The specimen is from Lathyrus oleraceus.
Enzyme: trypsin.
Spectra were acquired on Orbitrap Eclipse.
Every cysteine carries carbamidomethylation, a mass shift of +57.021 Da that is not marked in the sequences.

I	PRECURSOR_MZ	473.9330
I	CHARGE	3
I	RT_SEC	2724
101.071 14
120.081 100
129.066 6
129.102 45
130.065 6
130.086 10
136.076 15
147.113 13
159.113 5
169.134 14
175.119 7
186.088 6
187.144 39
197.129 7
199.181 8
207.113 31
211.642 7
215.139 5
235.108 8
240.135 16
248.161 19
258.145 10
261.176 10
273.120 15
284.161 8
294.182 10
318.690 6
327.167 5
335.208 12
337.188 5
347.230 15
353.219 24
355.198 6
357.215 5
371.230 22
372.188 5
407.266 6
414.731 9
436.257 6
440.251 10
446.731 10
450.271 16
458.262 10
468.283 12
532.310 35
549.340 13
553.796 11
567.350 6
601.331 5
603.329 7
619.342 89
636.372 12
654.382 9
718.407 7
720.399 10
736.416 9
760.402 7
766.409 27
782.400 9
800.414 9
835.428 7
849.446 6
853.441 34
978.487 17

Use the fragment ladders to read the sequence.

The 3+ precursor ion, m/z 473.9330, has neutral mass 1418.777 Da.

y fragments, read from the C-terminus, starting with one water and one proton (19.018):
y1 147.113: +128.095 = K
y2 248.161: +101.048 = T
y3 347.230: +99.069 = V
y5 532.310: +185.080 = possibly A + N, or G + Q
y6 619.342: +87.032 = S
y7 766.409: +147.067 = F
y8 853.441: +87.032 = S
The whole peptide (MH+) lies 566.34 above the last y ion, matching residues not identified by this step

b series, read from the N-terminus, starting from a proton (1.007):
b2 258.145: +257.138 = possibly E + K, or R + T
b3 371.230: +113.085 = L/I
b4 468.283: +97.053 = P
b5 567.350: +99.067 = V
b6 654.382: +87.032 = S

Putting the steps together: <257.138>LPVSFS<185.080>VTK. This is not a full sequence. I and L are not distinguished.

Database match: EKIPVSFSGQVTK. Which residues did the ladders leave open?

257.138 Da is EK, whose residues add up to 257.138.
185.080 Da is GQ, whose residues add up to 185.080.
Peptide mass: 1418.777 Da (calculated).

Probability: 99%
Peak labels:
147.11  y1
248.16  y2
347.23  y3
532.31  y5
619.34  y6
766.41  y7
853.44  y8
258.15  b2
371.23  b3
468.28  b4
567.35  b5
654.38  b6
129.10  y1-H2O
130.09  y1-NH3
458.26  y4-NH3
601.33  y6-H2O
835.43  y8-H2O
240.14  b2-H2O
353.22  b3-H2O
450.27  b4-H2O
549.34  b5-H2O
636.37  b6-H2O
318.69  b6-H2O^2+
169.13  internal-PV-CO
186.09  internal-GQ
197.13  internal-PV
207.11  internal-SF-CO
235.11  internal-SF
273.12  internal-SGQ
284.16  internal-PVS
372.19  internal-SGQV
101.07  imm. Q
120.08  imm. F